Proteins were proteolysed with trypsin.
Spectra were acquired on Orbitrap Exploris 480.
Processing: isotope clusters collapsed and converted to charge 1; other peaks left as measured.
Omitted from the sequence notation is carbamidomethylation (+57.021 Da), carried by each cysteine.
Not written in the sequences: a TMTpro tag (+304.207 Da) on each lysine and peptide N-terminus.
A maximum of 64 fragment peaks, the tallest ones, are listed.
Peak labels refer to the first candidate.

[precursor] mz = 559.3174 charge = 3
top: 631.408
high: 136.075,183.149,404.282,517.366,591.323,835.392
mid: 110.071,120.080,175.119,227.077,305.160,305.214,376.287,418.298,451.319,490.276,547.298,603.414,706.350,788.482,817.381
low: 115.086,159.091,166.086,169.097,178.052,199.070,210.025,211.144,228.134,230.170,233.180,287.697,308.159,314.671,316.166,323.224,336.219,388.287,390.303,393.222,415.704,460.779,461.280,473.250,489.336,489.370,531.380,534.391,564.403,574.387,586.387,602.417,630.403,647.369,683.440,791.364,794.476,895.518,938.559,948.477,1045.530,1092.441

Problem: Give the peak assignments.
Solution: 120.080: imm(F), 169.097: internal PA, 175.119: y1, 183.149: internal PI-CO, 211.144: internal PI, 228.134: internal IN, 305.160: y2-NH3, 305.214: intact tag, 316.166: internal PAF, 376.287: a1, 393.222: y3, 404.282: b1, 473.250: y4-NH3, 489.370: a2, 490.276: y4, 517.366: b2, 591.323: y5, 603.414: a3, 631.408: b3, 706.350: y6, 817.381: y7-H2O, 835.392: y7, 948.477: y8, 1045.530: y9

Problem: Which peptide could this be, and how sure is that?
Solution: VINPIEDTPAFR (0.99)

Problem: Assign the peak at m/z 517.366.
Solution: Assignment for m/z 517.366: b2, i.e. the first 2 residues (VI), charge 1+.